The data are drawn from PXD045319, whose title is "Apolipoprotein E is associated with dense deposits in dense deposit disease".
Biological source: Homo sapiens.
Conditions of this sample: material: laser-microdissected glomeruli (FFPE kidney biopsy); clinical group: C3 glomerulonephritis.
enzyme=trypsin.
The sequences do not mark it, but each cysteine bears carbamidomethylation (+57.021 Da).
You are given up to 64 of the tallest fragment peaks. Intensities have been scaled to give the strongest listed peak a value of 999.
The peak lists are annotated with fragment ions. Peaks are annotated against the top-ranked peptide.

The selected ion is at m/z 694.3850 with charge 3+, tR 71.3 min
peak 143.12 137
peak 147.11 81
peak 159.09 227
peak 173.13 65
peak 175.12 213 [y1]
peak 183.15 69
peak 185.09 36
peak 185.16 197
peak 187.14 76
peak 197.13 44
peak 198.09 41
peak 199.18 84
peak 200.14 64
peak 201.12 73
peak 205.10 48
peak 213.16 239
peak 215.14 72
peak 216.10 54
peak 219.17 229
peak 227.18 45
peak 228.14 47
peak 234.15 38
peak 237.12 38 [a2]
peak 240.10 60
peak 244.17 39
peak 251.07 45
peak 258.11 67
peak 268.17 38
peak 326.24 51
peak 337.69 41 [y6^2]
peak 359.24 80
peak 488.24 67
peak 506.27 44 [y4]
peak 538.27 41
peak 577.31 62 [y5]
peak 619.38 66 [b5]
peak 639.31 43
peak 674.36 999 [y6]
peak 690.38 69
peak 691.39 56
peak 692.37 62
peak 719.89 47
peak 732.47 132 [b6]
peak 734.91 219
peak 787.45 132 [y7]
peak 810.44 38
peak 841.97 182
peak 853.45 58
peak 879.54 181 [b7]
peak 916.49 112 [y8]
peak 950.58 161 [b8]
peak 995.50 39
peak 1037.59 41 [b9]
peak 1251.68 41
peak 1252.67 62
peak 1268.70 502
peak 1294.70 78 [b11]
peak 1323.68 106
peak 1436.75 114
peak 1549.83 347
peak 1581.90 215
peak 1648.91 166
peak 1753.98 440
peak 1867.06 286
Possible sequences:
1. YTIK[+14.0157]VLFASQEIPASPFR	highly likely, 85%
2. none of these	less likely, 15%
Molecular formula: C99H153N23O26; Theoretical neutral mass: 2080.1357 Da; Precursor error: -1.2 ppm; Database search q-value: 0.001; From protein: Filamin-B (FLNB, O75369); Residues: 819-836; Species: Homo sapiens; Precursor neutral mass: 2080.133 Da